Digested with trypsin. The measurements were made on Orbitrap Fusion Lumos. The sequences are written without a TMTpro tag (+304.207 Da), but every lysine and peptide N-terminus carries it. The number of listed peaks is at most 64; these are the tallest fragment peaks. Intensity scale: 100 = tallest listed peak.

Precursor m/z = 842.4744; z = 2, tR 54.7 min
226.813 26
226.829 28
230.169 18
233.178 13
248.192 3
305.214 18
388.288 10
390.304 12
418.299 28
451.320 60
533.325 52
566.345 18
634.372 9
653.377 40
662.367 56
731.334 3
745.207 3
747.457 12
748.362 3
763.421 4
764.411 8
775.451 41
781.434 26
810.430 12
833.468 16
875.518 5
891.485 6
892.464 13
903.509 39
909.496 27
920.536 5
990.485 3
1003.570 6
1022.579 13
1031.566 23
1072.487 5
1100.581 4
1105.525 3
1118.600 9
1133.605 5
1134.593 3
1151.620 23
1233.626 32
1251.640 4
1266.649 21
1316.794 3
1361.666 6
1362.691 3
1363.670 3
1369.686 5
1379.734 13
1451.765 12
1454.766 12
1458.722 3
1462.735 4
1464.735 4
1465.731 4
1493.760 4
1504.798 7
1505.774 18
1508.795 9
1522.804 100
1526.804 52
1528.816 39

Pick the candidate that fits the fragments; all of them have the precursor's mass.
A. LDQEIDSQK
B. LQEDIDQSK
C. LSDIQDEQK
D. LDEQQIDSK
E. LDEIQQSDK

E; LDEIQQSDK.

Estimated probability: 99%
Peak identities:
ion	m/z
y1 +K	451.320
y2 +D	566.345
y3 +S	653.377
y4 +Q	781.434
y5 +Q	909.496
y6 +I	1022.579
y7 +E	1151.620
y8 +D	1266.649
b1 +L	418.299
b2 +D	533.325
b3 +E	662.367
b4 +I	775.451
b5 +Q	903.509
b6 +Q	1031.566
b7 +S	1118.600
b8 +D	1233.626
y4-H2O	763.421
y4-NH3	764.411
y5-H2O	891.485
y5-NH3	892.464
y7-H2O	1133.605
y7-NH3	1134.593
b7-H2O	1100.581
a1	390.304
a3	634.372
a4	747.457
a5	875.518
a6	1003.570
parent-H2O^2	833.468
cleaved tag	305.214